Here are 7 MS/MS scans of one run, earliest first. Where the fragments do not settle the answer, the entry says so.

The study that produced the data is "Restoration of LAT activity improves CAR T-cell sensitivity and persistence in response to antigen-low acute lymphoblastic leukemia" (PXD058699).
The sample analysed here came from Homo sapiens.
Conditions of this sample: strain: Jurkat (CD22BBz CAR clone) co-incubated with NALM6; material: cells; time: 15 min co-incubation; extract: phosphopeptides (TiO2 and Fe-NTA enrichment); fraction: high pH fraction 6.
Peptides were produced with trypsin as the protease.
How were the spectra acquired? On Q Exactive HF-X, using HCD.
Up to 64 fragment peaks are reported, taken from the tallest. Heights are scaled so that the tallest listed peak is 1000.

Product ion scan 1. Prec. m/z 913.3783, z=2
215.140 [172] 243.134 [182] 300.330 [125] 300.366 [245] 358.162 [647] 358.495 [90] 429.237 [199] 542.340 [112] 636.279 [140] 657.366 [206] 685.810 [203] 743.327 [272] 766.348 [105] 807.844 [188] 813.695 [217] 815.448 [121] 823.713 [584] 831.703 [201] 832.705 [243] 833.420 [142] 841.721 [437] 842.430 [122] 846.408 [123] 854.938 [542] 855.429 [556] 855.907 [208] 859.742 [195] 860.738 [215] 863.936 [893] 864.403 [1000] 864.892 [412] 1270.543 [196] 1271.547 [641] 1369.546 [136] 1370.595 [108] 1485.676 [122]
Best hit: unidentified

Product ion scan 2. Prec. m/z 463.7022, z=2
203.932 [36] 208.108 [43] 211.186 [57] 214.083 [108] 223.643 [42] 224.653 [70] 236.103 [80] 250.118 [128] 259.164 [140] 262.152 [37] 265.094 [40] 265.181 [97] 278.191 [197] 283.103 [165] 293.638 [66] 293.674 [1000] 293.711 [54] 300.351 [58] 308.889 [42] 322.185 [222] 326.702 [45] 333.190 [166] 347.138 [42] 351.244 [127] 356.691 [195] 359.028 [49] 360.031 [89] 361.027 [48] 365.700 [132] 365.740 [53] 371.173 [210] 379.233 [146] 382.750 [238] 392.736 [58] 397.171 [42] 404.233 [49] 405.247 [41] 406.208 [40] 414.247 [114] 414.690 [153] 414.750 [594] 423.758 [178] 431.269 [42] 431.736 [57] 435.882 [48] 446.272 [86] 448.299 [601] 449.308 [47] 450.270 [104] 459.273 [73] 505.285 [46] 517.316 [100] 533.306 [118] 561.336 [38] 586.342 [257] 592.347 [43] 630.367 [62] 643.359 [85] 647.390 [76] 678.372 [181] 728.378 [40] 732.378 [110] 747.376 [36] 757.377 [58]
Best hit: ES[Phospho]PSLASR, likely
Peak labels:
203.932 [36] [unknown] 208.108 [43] [unknown] 211.186 [57] [unknown] 214.083 [108] [unknown] 223.643 [42] [y4++] 224.653 [70] [unknown] 236.103 [80] [unknown] 250.118 [128] [unknown] 259.164 [140] [unknown] 262.152 [37] [y2] 265.094 [40] [unknown] 265.181 [97] [unknown] 278.191 [197] [unknown] 283.103 [165] [unknown] 293.638 [66] [unknown] 293.674 [1000] [unknown] 293.711 [54] [unknown] 300.351 [58] [unknown] 308.889 [42] [unknown] 322.185 [222] [unknown] 326.702 [45] [unknown] 333.190 [166] [y3] 347.138 [42] [unknown] 351.244 [127] [unknown] 356.691 [195] [unknown] 359.028 [49] [unknown] 360.031 [89] [unknown] 361.027 [48] [unknown] 365.700 [132] [unknown] 365.740 [53] [unknown] 371.173 [210] [unknown] 379.233 [146] [unknown] 382.750 [238] [unknown] 392.736 [58] [unknown] 397.171 [42] [unknown] 404.233 [49] [unknown] 405.247 [41] [unknown] 406.208 [40] [unknown] 414.247 [114] [unknown] 414.690 [153] [unknown] 414.750 [594] [unknown] 423.758 [178] [unknown] 431.269 [42] [unknown] 431.736 [57] [unknown] 435.882 [48] [unknown] 446.272 [86] [y4] 448.299 [601] [unknown] 449.308 [47] [unknown] 450.270 [104] [unknown] 459.273 [73] [unknown] 505.285 [46] [unknown] 517.316 [100] [unknown] 533.306 [118] [y5] 561.336 [38] [unknown] 586.342 [257] [unknown] 592.347 [43] [unknown] 630.367 [62] [y6] 643.359 [85] [unknown] 647.390 [76] [unknown] 678.372 [181] [unknown] 728.378 [40] [unknown] 732.378 [110] [unknown] 747.376 [36] [unknown] 757.377 [58] [unknown]

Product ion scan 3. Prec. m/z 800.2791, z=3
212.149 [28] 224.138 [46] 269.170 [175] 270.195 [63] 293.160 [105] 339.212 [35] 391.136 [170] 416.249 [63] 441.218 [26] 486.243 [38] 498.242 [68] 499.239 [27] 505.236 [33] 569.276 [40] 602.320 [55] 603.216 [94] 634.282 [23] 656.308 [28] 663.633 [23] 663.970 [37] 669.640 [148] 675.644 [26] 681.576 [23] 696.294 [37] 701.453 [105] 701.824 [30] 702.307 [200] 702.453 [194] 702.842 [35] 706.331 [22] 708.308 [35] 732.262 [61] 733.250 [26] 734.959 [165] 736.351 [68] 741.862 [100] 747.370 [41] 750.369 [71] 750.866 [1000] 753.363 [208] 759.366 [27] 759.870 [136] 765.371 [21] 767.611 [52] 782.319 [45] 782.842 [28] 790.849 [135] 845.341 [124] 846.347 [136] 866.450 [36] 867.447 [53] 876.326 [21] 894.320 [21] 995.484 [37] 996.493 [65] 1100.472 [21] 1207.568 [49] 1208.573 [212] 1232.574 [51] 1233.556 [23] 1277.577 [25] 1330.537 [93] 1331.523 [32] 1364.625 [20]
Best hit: unassigned

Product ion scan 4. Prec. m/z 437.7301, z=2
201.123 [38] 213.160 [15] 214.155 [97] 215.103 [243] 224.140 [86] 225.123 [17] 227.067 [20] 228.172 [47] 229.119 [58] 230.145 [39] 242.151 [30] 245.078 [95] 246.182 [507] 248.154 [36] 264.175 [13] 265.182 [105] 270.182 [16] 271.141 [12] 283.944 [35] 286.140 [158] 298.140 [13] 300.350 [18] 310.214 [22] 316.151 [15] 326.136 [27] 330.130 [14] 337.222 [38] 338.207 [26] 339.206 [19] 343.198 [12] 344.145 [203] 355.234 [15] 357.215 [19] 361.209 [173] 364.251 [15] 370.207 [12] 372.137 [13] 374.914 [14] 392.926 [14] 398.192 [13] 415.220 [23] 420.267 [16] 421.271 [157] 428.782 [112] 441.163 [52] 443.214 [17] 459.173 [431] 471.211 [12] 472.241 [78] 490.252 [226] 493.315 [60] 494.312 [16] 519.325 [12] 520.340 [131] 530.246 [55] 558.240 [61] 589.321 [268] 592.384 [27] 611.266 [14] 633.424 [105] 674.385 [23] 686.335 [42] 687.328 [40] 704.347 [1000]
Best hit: GLDVEDVK, probable
Peak labels:
201.123 [38] [internal LD-CO] 213.160 [15] [unknown] 214.155 [97] [unknown] 215.103 [243] [internal DV] 224.140 [86] [unknown] 225.123 [17] [unknown] 227.067 [20] [internal ED-H2O] 228.172 [47] [y2-H2O] 229.119 [58] [internal LD] 230.145 [39] [unknown] 242.151 [30] [unknown] 245.078 [95] [internal ED] 246.182 [507] [y2] 248.154 [36] [unknown] 264.175 [13] [unknown] 265.182 [105] [unknown] 270.182 [16] [unknown] 271.141 [12] [unknown] 283.944 [35] [unknown] 286.140 [158] [b3] 298.140 [13] [unknown] 300.350 [18] [unknown] 310.214 [22] [unknown] 316.151 [15] [unknown] 326.136 [27] [internal DVE-H2O] 330.130 [14] [unknown] 337.222 [38] [unknown] 338.207 [26] [unknown] 339.206 [19] [unknown] 343.198 [12] [y3-H2O] 344.145 [203] [internal DVE] 355.234 [15] [unknown] 357.215 [19] [unknown] 361.209 [173] [y3] 364.251 [15] [unknown] 370.207 [12] [unknown] 372.137 [13] [unknown] 374.914 [14] [unknown] 392.926 [14] [unknown] 398.192 [13] [unknown] 415.220 [23] [unknown] 420.267 [16] [unknown] 421.271 [157] [unknown] 428.782 [112] [unknown] 441.163 [52] [unknown] 443.214 [17] [internal VEDV] 459.173 [431] [internal DVED] 471.211 [12] [unknown] 472.241 [78] [y4-H2O] 490.252 [226] [y4] 493.315 [60] [unknown] 494.312 [16] [unknown] 519.325 [12] [unknown] 520.340 [131] [unknown] 530.246 [55] [unknown] 558.240 [61] [unknown] 589.321 [268] [y5] 592.384 [27] [unknown] 611.266 [14] [b6-H2O] 633.424 [105] [unknown] 674.385 [23] [unknown] 686.335 [42] [y6-H2O] 687.328 [40] [unknown] 704.347 [1000] [y6]

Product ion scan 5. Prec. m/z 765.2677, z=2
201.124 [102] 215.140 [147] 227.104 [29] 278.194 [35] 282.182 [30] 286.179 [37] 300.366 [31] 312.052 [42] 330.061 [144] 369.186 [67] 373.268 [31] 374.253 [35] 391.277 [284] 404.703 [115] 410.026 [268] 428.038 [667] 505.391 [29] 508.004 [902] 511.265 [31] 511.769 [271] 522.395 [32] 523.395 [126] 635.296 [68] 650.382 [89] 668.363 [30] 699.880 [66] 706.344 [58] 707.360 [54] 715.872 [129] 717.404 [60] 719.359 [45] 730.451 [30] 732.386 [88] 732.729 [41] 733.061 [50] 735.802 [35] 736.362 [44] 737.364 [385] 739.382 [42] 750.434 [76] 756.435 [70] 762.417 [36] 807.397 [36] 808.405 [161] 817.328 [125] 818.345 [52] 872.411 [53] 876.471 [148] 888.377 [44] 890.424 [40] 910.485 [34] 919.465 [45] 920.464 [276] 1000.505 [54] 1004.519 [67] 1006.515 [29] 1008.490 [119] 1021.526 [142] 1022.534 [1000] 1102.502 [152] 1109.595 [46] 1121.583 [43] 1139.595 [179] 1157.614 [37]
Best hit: no peptide assigned

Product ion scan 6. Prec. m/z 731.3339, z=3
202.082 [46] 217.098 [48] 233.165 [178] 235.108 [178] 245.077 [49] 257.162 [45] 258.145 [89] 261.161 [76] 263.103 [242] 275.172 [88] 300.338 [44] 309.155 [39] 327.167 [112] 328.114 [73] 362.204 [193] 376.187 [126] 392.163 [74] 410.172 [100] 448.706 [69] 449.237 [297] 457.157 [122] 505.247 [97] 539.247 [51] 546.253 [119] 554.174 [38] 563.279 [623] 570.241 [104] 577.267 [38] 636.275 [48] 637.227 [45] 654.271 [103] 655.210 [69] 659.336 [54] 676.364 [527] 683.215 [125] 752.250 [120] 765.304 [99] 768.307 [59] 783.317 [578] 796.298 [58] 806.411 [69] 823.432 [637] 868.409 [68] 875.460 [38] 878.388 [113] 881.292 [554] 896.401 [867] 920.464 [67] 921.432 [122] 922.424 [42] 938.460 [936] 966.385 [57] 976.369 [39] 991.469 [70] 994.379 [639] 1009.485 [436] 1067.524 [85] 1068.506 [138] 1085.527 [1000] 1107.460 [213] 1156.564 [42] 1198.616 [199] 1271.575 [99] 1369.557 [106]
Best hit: KS[Phospho]EPDDELLFDFLNSSQK, confident
Peak labels:
202.082 [46] [internal NS] 217.098 [48] [unknown] 233.165 [178] [internal LF-CO] 235.108 [178] [internal FD-CO] 245.077 [49] [internal DE] 257.162 [45] [y2-H2O] 258.145 [89] [y2-NH3] 261.161 [76] [internal LF] 263.103 [242] [internal FD] 275.172 [88] [y2] 300.338 [44] [unknown] 309.155 [39] [unknown] 327.167 [112] [b3-H3PO4] 328.114 [73] [internal PDD] 362.204 [193] [y3] 376.187 [126] [internal LFD] 392.163 [74] [b7-H3PO4++] 410.172 [100] [internal FDF] 448.706 [69] [b8-H3PO4++] 449.237 [297] [y4] 457.157 [122] [internal EPDD] 505.247 [97] [b9-H3PO4++] 539.247 [51] [b5-H3PO4] 546.253 [119] [y5-NH3] 554.174 [38] [unknown] 563.279 [623] [y5] 570.241 [104] [internal PDDEL] 577.267 [38] [unknown] 636.275 [48] [unknown] 637.227 [45] [b5] 654.271 [103] [b6-H3PO4] 655.210 [69] [unknown] 659.336 [54] [y6-NH3] 676.364 [527] [y6] 683.215 [125] [unknown] 752.250 [120] [b6] 765.304 [99] [unknown] 768.307 [59] [unknown] 783.317 [578] [b7-H3PO4] 796.298 [58] [unknown] 806.411 [69] [y7-NH3] 823.432 [637] [y7] 868.409 [68] [unknown] 875.460 [38] [unknown] 878.388 [113] [unknown] 881.292 [554] [b7] 896.401 [867] [b8-H3PO4] 920.464 [67] [unknown] 921.432 [122] [y8-NH3] 922.424 [42] [unknown] 938.460 [936] [y8] 966.385 [57] [a8] 976.369 [39] [b8-H2O] 991.469 [70] [unknown] 994.379 [639] [b8] 1009.485 [436] [b9-H3PO4] 1067.524 [85] [y9-H2O] 1068.506 [138] [y9-NH3] 1085.527 [1000] [y9] 1107.460 [213] [b9] 1156.564 [42] [b10-H3PO4] 1198.616 [199] [y10] 1271.575 [99] [b11-H3PO4] 1369.557 [106] [b11]

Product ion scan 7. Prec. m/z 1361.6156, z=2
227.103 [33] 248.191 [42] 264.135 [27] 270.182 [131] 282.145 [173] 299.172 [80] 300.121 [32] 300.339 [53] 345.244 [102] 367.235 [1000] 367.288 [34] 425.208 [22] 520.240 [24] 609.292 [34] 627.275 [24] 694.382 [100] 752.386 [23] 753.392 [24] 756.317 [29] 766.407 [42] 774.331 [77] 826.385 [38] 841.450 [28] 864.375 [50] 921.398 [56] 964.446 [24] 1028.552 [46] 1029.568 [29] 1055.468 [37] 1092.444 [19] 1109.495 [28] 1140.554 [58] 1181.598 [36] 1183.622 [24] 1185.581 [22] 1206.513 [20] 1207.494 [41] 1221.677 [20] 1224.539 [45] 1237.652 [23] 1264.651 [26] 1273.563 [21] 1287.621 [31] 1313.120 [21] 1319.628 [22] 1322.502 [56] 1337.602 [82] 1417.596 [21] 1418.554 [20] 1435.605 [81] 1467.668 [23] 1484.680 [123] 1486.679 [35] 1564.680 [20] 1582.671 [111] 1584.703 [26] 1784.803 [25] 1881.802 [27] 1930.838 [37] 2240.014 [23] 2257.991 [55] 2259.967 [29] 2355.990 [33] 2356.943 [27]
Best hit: not identified